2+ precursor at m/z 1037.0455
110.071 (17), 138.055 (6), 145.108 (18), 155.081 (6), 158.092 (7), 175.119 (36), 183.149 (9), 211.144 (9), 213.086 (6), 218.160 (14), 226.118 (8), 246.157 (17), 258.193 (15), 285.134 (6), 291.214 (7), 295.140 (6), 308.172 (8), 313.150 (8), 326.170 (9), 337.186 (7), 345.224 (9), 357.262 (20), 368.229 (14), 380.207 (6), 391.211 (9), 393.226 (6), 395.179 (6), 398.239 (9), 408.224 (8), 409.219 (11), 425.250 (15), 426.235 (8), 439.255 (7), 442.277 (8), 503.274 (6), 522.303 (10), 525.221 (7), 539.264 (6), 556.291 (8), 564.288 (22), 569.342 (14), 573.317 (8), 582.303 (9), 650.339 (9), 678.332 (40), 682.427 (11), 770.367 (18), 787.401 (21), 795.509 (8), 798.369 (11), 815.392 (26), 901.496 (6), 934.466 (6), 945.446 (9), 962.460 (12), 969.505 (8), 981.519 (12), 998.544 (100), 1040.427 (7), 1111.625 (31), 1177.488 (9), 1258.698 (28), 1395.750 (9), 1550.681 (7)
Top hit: (itraq4)-TFGNNHFLPGASLMGPLR (0.99)
Mods: an iTRAQ 4-plex tag on the N-terminus
Molecular formula: C91[13C]3H145N26[15N]O24S
Cleavages seen: 11 of 17
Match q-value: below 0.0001
Protein: UDP-glucuronosyltransferase 1A6 (Ugt1a6, Q64435)
Protein positions: 93-110
Annotation: 110.071 imm(H) | 145.108 whole tag | 155.081 int PG | 158.092 y(1)-NH3 | 175.119 y(1) | 183.149 int LP-CO | 211.144 int LP | 218.160 a(1) | 226.118 int PGA | 246.157 b(1) | 285.134 int HF | 313.150 int PGAS | 368.229 y(3)-NH3 | 393.226 b(2) | 425.250 y(4)-NH3 | 426.235 int PGASL | 442.277 y(4) | 556.291 y(5)-NH3 | 564.288 b(4) | 573.317 y(5) | 650.339 a(5) | 678.332 b(5) | 787.401 a(6) | 798.369 b(6)-NH3 | 815.392 b(6) | 901.496 y(9) | 934.466 a(7) | 962.460 b(7) | 981.519 y(10)-NH3 | 998.544 y(10) | 1111.625 y(11) | 1258.698 y(12) | 1395.750 y(13)

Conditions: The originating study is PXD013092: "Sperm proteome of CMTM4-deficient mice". Biological source: Mus musculus. Pooled sperm proteins reduced with DTT, alkylated with iodoacetamide, trypsin digested overnight, iTRAQ labelled; analysed on a Q Exactive. Recorded for this sample: material: sperm; itraq mix: Cmtm4 knockout and wild type. enzyme=trypsin. Spectra were acquired on Q Exactive.